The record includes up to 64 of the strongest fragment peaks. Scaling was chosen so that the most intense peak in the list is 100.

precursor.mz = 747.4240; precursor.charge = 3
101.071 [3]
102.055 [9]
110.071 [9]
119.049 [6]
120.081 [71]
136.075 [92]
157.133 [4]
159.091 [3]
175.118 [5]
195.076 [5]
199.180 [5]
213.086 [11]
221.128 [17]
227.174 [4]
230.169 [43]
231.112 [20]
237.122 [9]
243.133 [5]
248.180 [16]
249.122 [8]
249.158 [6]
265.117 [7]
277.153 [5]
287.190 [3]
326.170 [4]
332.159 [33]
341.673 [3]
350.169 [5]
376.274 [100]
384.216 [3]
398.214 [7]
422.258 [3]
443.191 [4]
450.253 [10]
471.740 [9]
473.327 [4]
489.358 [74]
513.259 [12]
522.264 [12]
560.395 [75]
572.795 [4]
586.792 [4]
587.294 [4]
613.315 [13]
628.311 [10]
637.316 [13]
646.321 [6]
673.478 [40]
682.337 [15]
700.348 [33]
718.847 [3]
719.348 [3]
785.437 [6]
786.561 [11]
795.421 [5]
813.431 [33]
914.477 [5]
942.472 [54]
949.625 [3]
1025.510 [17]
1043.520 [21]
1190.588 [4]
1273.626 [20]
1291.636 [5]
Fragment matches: {"376.274": "y1 +K(tmt)", "489.358": "y2 +L", "560.395": "y3 +A", "673.478": "y4 +L", "786.561": "y5 +L", "949.625": "y6 +Y", "287.190": "b1 +(tmt)-G", "450.253": "b2 +Y", "613.315": "b3 +Y", "700.348": "b4 +S", "813.431": "b5 +L", "942.472": "b6 +E", "1043.520": "b7 +T", "1190.588": "b8 +F", "1291.636": "b9 +T", "682.337": "b4-H2O", "795.421": "b5-H2O", "1025.510": "b7-H2O", "1273.626": "b9-H2O", "422.258": "a2", "785.437": "a5", "914.477": "a6", "199.180": "internal-LL-CO", "221.128": "internal-TF-CO", "227.174": "internal-LL", "231.112": "internal-TF-H2O", "237.122": "internal-TY-CO", "243.133": "internal-LE", "249.122": "internal-TF", "249.158": "internal-YL-CO", "265.117": "internal-TY", "277.153": "internal-YL", "332.159": "internal-TFT-H2O", "350.169": "internal-TFT", "102.055": "immonium E", "120.081": "immonium F", "136.075": "immonium Y", "230.169": "cleaved tag"}
Potential peptides:
1. (tmt)-GYYSLETFTYLLALK(tmt), confident
Modifications: a TMT 6/10/11-plex tag on the N-terminus and a TMT 6/10/11-plex tag on K15
Molecular formula: C103[13C]8H168N18[15N]2O28
Theoretical neutral mass: 2239.2546 Da
Mass error: -2.0 ppm
Backbone bonds with an ion: 14 of 14
Protein match: Serine/threonine-protein phosphatase 6 catalytic subunit (Ppp6c, Q9CQR6)
Location: 86-100
Organism: Mus musculus
Measured neutral mass: 2239.250 Da
Order taken from the database: none

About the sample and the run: In terms of species, the sample is from Mus musculus. Sample conditions: material: CD4+ T cell blasts; extract: streptavidin affinity purification; mixed: p110δ-AviTag vs control pull-down, unstimulated vs TCR-stimulated. Digestion of the proteins employed trypsin. Acquisition: HCD on Q Exactive Plus.